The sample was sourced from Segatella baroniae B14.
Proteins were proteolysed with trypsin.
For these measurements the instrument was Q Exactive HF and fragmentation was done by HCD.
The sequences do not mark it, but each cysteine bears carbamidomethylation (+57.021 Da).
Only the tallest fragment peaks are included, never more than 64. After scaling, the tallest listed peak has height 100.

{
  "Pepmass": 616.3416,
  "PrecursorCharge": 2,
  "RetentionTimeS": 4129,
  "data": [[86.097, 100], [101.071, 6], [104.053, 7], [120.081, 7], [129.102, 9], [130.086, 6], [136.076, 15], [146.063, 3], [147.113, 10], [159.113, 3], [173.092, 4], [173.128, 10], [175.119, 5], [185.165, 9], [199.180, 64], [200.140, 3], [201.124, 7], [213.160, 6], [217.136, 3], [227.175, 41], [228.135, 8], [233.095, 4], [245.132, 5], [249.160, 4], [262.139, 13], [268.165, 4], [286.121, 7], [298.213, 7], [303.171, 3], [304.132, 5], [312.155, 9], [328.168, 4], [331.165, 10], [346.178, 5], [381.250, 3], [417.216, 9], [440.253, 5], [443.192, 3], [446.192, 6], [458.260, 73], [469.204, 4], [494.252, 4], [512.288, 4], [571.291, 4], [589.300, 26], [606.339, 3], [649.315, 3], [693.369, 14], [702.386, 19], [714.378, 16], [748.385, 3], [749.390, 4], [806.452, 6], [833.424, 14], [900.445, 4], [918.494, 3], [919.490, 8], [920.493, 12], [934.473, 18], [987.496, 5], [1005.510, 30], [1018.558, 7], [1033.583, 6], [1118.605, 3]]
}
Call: LLATMIMPVDK
Confidence: 99%
Other possibilities: none
Elemental formula: C55H98N12O15S2
Monoisotopic mass: 1230.6716 Da
Protein match: DNA alkylation repair enzyme (PBR_0116, D8DXT3)
Taxon: Segatella baroniae
Order taken from the database: P8-V9
Ions assigned: 86.097 (Imm-L/I) | 458.260 (y4) | 199.180 (a2) | 227.175 (b2) | 1005.510 (y9) | 589.300 (y5) | 702.386 (y6) | 934.473 (y8) | 833.424 (y7) | 262.139 (y2) | 147.113 (y1) | 312.155 (internal-PVD) | 417.216 (y7++) | 129.102 (y1-H2O) | 298.213 (b3) | 286.121 (internal-ATM-H2O) | 104.053 (Imm-M) | 130.086 (y1-NH3) | 346.178 (internal-TMI) | 245.132 (internal-MI) | 440.253 (y4-H2O) | 987.496 (y9-H2O) | 304.132 (internal-ATM) | 173.092 (internal-AT) | 328.168 (internal-MPV) | 512.288 (b5-H2O) | 571.291 (y5-H2O) | 494.252 (y9-H2O++) | 233.095 (internal-TM) | 217.136 (internal-MI-CO) | 381.250 (b4-H2O)